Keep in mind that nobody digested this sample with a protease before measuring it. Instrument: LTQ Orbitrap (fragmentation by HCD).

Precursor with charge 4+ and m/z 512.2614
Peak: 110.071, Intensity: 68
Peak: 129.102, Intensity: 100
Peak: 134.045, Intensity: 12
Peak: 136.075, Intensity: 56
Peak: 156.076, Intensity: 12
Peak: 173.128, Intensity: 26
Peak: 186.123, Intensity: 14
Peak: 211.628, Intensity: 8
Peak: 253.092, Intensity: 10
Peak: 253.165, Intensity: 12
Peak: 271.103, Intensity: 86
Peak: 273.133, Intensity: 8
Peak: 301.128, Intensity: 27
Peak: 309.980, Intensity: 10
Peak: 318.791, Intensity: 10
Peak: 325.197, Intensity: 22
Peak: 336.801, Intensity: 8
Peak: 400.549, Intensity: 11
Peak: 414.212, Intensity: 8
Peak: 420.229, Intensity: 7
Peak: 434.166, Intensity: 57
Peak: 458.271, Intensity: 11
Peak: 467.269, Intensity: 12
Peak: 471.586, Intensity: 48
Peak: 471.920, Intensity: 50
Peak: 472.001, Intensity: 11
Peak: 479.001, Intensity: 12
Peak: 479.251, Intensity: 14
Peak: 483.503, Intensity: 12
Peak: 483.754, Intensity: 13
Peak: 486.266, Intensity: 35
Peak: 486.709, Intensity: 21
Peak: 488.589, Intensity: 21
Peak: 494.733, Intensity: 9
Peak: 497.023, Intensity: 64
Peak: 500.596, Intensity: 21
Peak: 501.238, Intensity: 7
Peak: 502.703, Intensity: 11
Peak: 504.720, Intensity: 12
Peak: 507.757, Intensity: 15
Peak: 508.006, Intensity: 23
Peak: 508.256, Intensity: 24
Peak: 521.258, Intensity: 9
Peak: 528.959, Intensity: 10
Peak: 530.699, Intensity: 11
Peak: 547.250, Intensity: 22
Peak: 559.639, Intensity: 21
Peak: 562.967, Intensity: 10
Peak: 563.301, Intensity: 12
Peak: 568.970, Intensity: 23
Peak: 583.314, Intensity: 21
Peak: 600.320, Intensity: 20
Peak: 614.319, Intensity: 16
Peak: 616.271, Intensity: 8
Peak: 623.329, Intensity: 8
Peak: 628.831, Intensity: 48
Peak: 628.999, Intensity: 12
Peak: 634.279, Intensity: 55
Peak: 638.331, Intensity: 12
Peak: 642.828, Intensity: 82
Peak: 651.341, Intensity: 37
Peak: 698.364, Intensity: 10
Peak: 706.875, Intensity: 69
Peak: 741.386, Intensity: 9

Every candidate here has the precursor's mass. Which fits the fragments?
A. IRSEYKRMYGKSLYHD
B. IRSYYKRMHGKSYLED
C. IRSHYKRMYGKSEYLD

Option A. Matched ions (b and y): 13 for A, 2 for B and 2 for C.

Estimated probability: 0.99
Fragment assignments: 110.071 [immonium H]; 134.045 [y1]; 136.075 [immonium Y]; 186.123 [int(GK)]; 253.092 [y2-H2O]; 253.165 [b2-NH3]; 271.103 [y2]; 273.133 [int(YH-CO)]; 301.128 [int(YH)]; 414.212 [int(LYH)]; 434.166 [y3]; 458.271 [a4]; 467.269 [b7^2+]; 471.586 [b11^3+]; 471.920 [b11^3+ iso1]; 486.266 [b4]; 500.596 [b12^3+]; 507.757 [precursor-H2O^4+]; 508.006 [precursor-NH3^4+]; 508.256 [precursor-NH3^4+ iso1]; 547.250 [y4]; 614.319 [b9^2+]; 616.271 [y5-H2O]; 634.279 [y5]; 638.331 [b15^3+]; 642.828 [b10^2+]; 698.364 [b11-NH3^2+]; 706.875 [b11^2+]; 741.386 [b12-H2O^2+]